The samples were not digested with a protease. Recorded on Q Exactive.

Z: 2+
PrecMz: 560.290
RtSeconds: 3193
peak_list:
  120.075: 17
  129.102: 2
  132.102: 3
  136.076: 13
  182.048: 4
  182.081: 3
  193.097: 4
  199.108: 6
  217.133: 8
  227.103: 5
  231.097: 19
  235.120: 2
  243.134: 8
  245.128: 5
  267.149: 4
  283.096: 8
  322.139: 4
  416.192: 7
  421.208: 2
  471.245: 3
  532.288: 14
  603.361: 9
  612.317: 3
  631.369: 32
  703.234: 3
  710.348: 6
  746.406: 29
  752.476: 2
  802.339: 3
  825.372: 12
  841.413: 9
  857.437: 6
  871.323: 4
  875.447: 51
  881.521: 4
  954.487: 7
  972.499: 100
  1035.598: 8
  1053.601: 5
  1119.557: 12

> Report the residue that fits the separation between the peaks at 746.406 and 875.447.
Gap of 129.041 observed, consistent with residue mass 129.043 for glutamate (E).

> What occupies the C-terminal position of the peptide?
L/I (leucine or isoleucine).

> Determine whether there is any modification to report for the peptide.
None.

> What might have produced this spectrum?
FPEDLRTEL
Assignment confidence: firm
Alternatives: none close

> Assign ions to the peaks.
y1 = 132.102, int(PE-CO) = 199.108, a2 = 217.133, int(PE) = 227.103, int(TE) = 231.097, y2-H2O = 243.134, b2 = 245.128, y6 = 746.406, b7-H2O = 841.413, y7-H2O = 857.437, y7 = 875.447, y8-H2O = 954.487, y8 = 972.499

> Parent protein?
Synaptojanin-2 (SYNJ2, O15056), residues 907 to 915.

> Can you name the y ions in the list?
y1, y6, y7 and y8.

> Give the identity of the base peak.
Ion y8 is the peak at m/z 972.499: the last 8 residues (PEDLRTEL), charge 1+.